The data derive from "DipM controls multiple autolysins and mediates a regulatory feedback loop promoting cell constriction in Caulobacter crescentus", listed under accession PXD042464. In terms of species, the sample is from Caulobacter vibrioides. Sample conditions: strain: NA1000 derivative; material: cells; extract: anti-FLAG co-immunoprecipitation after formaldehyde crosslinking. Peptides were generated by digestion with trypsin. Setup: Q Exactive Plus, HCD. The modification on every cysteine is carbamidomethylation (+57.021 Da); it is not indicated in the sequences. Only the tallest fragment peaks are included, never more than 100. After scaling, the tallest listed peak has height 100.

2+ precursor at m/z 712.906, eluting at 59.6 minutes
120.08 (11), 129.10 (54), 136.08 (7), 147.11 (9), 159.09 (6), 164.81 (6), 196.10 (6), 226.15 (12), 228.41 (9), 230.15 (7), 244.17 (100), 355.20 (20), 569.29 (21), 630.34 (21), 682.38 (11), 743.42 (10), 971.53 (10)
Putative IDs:
- [Gln->pyro-Glu]-QLTKDILGSLEPK (0.99)
Modified residues: cyclisation to pyroglutamate on the N-terminus; Formula: C64H109N15O21; Calculated monoisotopic mass: 1423.7922 Da; Backbone bonds with an ion: 6 of 12; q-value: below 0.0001; Protein's organism: Caulobacter vibrioides; Observed mass: 1423.797 Da; Order not shown by the fragments: Q1-K4, G8-E11
Peaks accounted for: y1-H2O (129.10); y1 (147.11); y2-H2O (226.15); TK internal (230.15); y2 (244.17); y3-H2O (355.20); b5 (569.29); y6 (630.34); b6 (682.38); y7 (743.42); y9 (971.53)